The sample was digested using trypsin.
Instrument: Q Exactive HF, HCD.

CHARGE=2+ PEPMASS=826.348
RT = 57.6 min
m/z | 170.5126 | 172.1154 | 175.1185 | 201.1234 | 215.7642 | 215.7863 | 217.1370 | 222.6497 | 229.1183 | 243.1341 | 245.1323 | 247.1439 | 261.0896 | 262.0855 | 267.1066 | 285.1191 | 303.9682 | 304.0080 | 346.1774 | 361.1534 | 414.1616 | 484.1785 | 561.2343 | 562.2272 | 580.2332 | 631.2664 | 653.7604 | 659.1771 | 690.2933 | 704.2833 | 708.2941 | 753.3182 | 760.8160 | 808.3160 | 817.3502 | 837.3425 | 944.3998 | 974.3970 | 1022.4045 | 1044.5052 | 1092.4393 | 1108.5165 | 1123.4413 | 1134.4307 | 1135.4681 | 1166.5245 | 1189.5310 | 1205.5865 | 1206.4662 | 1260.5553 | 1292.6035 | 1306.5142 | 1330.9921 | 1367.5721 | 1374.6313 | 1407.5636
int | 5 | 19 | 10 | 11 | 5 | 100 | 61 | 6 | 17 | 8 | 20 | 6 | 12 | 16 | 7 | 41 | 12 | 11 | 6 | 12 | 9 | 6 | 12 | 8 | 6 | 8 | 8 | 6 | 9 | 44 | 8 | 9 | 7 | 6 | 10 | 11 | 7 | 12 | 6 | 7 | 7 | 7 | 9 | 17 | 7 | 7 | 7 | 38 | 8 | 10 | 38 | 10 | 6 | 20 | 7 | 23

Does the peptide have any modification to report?
Yes, specifically carbamidomethylation on C6.

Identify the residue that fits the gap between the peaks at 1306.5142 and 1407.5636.
Measured gap 101.0494 versus residue mass 101.0477: a match to threonine (T).

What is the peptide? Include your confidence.
MITTAC(+57.02)HEFFEHE (confidence 99%)

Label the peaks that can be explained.
285.12 y2, 414.16 y3, 561.23 y4, 708.29 y5, 837.34 y6, 974.40 y7, 1134.43 y8, 1306.51 y10, 653.76 y10++, 1407.56 y11, 704.28 y11++, 760.82 y12++, 245.13 b2, 346.18 b3, 944.40 b8, 1367.57 b11, 267.11 y2-H2O, 690.29 y5-H2O, 217.14 a2, 817.35 p-H2O++

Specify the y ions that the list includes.
y2, y3, y4, y5, y6, y7, y8, y10, y11 and y12.

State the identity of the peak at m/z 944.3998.
m/z 944.3998: b8, the first 8 residues (MITTACHE), charge 1+.

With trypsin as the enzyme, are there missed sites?
The peptide contains none.

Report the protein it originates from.
Protein S100-B (S100B, P02638), residues 80 to 92.